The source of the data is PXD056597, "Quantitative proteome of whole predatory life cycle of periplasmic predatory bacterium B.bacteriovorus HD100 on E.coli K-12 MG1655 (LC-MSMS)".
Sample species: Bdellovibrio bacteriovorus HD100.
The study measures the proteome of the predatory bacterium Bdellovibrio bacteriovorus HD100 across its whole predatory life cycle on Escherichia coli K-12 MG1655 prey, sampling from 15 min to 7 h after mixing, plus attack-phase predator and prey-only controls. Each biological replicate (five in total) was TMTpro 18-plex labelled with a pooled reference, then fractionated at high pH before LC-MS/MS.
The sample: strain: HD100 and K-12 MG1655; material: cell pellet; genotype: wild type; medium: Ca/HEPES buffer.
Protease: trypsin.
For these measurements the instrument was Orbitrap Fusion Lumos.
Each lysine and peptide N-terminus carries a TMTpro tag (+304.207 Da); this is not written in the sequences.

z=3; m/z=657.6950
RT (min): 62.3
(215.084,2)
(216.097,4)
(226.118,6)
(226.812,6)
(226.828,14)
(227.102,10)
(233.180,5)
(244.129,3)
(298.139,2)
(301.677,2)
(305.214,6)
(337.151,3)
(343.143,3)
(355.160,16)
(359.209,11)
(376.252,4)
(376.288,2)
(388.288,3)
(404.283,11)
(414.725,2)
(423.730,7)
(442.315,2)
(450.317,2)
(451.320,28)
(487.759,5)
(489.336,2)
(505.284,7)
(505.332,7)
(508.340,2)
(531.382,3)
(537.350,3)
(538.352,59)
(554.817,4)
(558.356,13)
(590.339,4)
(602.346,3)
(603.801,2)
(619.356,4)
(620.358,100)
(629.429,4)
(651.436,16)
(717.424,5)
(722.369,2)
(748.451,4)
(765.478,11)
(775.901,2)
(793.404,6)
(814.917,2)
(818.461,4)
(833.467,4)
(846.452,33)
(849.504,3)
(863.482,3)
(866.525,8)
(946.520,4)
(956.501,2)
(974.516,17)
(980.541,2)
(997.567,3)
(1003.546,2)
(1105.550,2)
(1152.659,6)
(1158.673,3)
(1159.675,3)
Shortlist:
1. VTDPEQMTNLSK | 99%
PTMs: only the fixed ones; Chemical formula: C72[13C]14H145N17[15N]4O28S; Calculated monoisotopic mass: 1970.0640 Da; Error: -0.4 ppm; Intensity explained: 68%; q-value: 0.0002; From protein: Dual-specificity RNA methyltransferase RlmN (rlmN, Q6MPV7); Stretches of unproven order: P4-E5
What each peak is:
451.320  y1
538.352  y2
651.436  y3
765.478  y4
866.525  y5
997.567  y6
404.283  b1
505.332  b2
620.358  b3
846.452  b5
974.516  b6
1105.550  b7
748.451  y4-NH3
849.504  y5-NH3
980.541  y6-NH3
602.346  b3-H2O
956.501  b6-H2O
376.288  a1
818.461  a5
946.520  a6
216.097  int TN
227.102  int PE
337.151  int PEQ-H2O
355.160  int PEQ
305.214  intact tag